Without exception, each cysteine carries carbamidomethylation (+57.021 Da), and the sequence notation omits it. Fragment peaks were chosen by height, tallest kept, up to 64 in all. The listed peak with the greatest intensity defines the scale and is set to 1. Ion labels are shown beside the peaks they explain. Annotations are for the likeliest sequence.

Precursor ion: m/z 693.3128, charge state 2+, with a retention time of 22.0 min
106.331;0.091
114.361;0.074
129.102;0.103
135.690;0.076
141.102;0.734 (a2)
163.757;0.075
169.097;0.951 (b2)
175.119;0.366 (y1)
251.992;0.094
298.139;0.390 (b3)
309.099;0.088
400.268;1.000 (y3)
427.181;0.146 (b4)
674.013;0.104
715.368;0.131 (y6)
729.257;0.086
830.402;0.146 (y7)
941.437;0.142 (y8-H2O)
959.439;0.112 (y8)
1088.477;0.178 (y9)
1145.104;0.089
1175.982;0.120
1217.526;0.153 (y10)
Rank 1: (+26.02)-AAEEEDEADPKR (85%); else other (15%)
Mods: an acetaldehyde adduct on the N-terminus; Precursor mass error: +0.3 ppm; Intensity explained: 82%; Cleavages seen: 7 of 11; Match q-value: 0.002; From protein: Parathymosin (PTMS, P20962); Position in protein: 82-93; Species: Homo sapiens; Order taken from the database: A1-A2, E7-D9, P10-K11

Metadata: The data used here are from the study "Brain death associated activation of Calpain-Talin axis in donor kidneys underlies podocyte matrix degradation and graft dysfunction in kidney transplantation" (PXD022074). Sample origin: Homo sapiens. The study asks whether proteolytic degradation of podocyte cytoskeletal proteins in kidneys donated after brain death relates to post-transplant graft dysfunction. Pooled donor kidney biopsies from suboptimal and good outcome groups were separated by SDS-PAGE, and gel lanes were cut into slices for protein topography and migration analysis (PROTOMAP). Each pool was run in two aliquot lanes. Cleaved with trypsin. The instrument used was Q Exactive HF.